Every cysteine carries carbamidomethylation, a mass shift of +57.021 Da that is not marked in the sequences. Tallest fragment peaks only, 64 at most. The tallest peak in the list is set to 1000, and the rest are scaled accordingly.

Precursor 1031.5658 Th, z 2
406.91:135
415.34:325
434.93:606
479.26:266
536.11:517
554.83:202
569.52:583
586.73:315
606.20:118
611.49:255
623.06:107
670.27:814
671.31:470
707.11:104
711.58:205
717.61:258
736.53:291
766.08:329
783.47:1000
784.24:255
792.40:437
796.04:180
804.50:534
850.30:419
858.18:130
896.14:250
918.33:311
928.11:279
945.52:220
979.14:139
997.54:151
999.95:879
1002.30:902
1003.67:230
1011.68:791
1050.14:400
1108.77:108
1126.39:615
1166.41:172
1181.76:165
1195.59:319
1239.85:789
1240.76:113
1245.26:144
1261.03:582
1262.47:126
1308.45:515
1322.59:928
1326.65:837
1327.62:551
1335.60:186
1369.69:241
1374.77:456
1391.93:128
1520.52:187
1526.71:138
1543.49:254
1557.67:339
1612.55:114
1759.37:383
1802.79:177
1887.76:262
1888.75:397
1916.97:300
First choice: (-17.03)-QPLLTSLSIETILTHEQR, confident, 99%
Molecular formula: C91H152N24O30 | Monoisotopic mass: 2061.1106 Da | Matched intensity: 38% | Bond coverage: 11 of 17 | Observed mass: 2061.117 Da
Explained peaks:
406.91:135 = ?
415.34:325 = ?
434.93:606 = ?
479.26:266 = ?
536.11:517 = b5
554.83:202 = y9-H2O 2+
569.52:583 = y4
586.73:315 = ?
606.20:118 = b6-NH3
611.49:255 = y10-H2O 2+
623.06:107 = b6
670.27:814 = y5
671.31:470 = y5 isotope
707.11:104 = ?
711.58:205 = y12-H2O 2+
717.61:258 = ?
736.53:291 = b7
766.08:329 = ?
783.47:1000 = y6
784.24:255 = ?
792.40:437 = ?
796.04:180 = ?
804.50:534 = ?
850.30:419 = ?
858.18:130 = ?
896.14:250 = ?
918.33:311 = ?
928.11:279 = ?
945.52:220 = ?
979.14:139 = ?
997.54:151 = y8
999.95:879 = ?
1002.30:902 = ?
1003.67:230 = ?
1011.68:791 = ?
1050.14:400 = ?
1108.77:108 = ?
1126.39:615 = y9
1166.41:172 = b11
1181.76:165 = ?
1195.59:319 = ?
1239.85:789 = y10
1240.76:113 = y10 isotope
1245.26:144 = ?
1261.03:582 = ?
1262.47:126 = ?
1308.45:515 = ?
1322.59:928 = ?
1326.65:837 = y11
1327.62:551 = y11 isotope
1335.60:186 = ?
1369.69:241 = ?
1374.77:456 = b13-H2O
1391.93:128 = ?
1520.52:187 = ?
1526.71:138 = y13
1543.49:254 = ?
1557.67:339 = ?
1612.55:114 = ?
1759.37:383 = ?
1802.79:177 = ?
1887.76:262 = b17
1888.75:397 = ?
1916.97:300 = ?

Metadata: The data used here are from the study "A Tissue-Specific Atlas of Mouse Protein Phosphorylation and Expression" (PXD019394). Sample: Mus musculus. The sample: run type: fraction series; material: testis; extract: phosphopeptides, SCX-IMAC enrichment; fraction: 10. Proteolysis was carried out with trypsin. Instrument: LTQ Orbitrap (fragmentation by CID). MS2 resolution: low (0.5 m/z tolerance).